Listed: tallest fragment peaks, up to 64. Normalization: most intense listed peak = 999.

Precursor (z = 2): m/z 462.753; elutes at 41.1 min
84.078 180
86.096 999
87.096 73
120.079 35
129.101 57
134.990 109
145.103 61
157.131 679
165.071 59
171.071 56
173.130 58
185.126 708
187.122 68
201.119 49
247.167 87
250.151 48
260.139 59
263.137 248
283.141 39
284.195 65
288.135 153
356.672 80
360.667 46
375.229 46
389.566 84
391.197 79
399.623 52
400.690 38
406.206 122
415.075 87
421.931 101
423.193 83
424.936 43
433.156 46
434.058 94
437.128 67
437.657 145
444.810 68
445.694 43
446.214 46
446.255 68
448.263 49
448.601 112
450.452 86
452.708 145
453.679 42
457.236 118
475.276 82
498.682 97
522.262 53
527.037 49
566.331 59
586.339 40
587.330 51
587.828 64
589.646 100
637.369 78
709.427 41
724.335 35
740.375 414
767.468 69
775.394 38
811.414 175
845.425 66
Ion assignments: 86.096 is imm(L/I); 157.131 is a2; 185.126 is b2; 260.139 is a3; 263.137 is internal YV; 288.135 is b3; 375.229 is y3; 406.206 is y7^2; 637.369 is y5; 740.375 is y6; 811.414 is y7
Leading candidate: IACYVTVR
Posterior probability: 0.85
Runners-up: none found
Modifications: none | Chemical formula: C41H69N11O11S | Calculated monoisotopic mass: 923.4899 Da | Intensity explained: 50% | Source protein: 60S ribosomal protein L11-2 (L484_021351, W9RSX6) | Residues: 92-99 | Residues the ladder does not order: Y4-V5, T6-R8

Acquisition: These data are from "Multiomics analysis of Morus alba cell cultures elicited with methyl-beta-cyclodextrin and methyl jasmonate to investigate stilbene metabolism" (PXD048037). Organism(s): Morus alba. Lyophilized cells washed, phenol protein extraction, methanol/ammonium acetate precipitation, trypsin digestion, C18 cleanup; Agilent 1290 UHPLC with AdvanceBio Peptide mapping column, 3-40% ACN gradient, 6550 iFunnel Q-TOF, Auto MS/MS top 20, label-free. Conditions of this sample: material: suspension culture cells; extract: total protein, phenol extraction, tryptic digest; time: 72 h. The enzyme used for digestion was trypsin. Note that the data were acquired on 6550 iFunnel Q-TOF LC/MS with CID fragmentation.